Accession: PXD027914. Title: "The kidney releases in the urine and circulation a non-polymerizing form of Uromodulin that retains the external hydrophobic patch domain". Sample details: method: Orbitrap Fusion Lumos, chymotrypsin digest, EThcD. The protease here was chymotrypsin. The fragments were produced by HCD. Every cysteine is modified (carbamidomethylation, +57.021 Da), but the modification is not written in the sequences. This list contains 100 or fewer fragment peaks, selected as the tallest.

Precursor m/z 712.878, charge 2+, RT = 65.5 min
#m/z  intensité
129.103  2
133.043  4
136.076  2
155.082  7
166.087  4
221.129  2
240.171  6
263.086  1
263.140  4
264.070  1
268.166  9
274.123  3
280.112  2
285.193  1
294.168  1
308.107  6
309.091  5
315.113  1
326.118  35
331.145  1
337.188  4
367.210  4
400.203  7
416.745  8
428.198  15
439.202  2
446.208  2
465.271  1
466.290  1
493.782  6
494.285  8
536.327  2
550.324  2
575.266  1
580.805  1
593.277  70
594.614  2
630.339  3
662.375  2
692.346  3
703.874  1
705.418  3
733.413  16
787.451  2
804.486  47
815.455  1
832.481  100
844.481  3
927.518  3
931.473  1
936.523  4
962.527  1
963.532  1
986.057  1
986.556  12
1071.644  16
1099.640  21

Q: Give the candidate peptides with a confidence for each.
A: HRTVPAAVPGICF (prob. 0.99)

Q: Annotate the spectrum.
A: 133.043 is imm C(cam), 155.082 is internal PG, 166.087 is y1, 268.166 is internal VPA, 274.123 is internal IC, 294.168 is b2, 308.107 is y2-H2O, 326.118 is y2, 331.145 is internal GIC, 367.210 is b7++, 416.745 is b8++, 428.198 is internal PGIC, 439.202 is y3, 465.271 is b9++, 466.290 is a4, 493.782 is b10++, 494.285 is b4, 550.324 is b11++, 593.277 is y5, 630.339 is b12++, 662.375 is b6, 692.346 is y6, 703.874 is parent-H2O++, 705.418 is a7, 733.413 is b7, 804.486 is a8, 815.455 is b8-NH3, 832.481 is b8, 931.473 is y9, 986.556 is b10, 1071.644 is a11, 1099.640 is b11

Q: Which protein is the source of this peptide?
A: Fructose-bisphosphate aldolase B (ALDOB, P05062), residues 258 to 270.

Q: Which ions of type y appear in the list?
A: y1, y2, y3, y5, y6 and y9.

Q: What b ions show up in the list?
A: b2, b4, b6, b7, b8, b9, b10, b11 and b12.